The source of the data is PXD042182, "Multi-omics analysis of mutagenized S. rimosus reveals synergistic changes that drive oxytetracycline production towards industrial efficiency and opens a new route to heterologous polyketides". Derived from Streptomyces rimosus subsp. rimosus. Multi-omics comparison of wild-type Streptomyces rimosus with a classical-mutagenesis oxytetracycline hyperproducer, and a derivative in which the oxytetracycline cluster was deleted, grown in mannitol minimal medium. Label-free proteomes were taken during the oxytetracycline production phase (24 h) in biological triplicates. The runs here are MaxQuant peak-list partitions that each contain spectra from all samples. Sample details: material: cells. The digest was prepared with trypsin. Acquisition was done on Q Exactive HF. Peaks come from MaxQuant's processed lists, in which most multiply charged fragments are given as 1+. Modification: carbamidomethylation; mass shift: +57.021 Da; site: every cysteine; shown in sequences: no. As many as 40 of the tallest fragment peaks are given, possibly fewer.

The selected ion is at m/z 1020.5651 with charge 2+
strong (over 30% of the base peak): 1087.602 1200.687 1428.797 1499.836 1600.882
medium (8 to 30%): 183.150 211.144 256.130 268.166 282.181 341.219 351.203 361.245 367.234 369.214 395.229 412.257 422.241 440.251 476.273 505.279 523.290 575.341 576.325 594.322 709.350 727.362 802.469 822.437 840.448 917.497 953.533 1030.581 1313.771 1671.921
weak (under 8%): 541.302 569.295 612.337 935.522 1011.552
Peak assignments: 361.245: y3 +TLK | 476.273: y4 +D | 575.341: y5 +V | 802.469: y7 +NI | 917.497: y8 +D | 1030.581: y9 +L | 1087.602: y10 +G | 1200.687: y11 +I | 1313.771: y12 +L | 1428.797: y13 +D | 1499.836: y14 +A | 1600.882: y15 +T | 1671.921: y16 +A | 256.130: b3 +TGP | 369.214: b4 +L | 440.251: b5 +A | 541.302: b6 +T | 612.337: b7 +A | 727.362: b8 +D | 840.448: b9 +L | 953.533: b10 +I | 351.203: b4-H2O | 422.241: b5-H2O | 523.290: b6-H2O | 594.322: b7-H2O | 709.350: b8-H2O | 822.437: b9-H2O | 935.522: b10-H2O | 341.219: a4 | 412.257: a5 | 183.150: internal-PL-CO | 211.144: internal-PL | 268.166: internal-GPL | 282.181: internal-PLA | 569.295: internal-PLATAD
Interpretation: TGPLATADLIGLDNIVDTLK
Estimated confidence: 99%
Modifications: none
Monoisotopic mass: 2039.1150 Da
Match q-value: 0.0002
Taxon: Streptomyces rimosus
Measured neutral mass: 2039.116 Da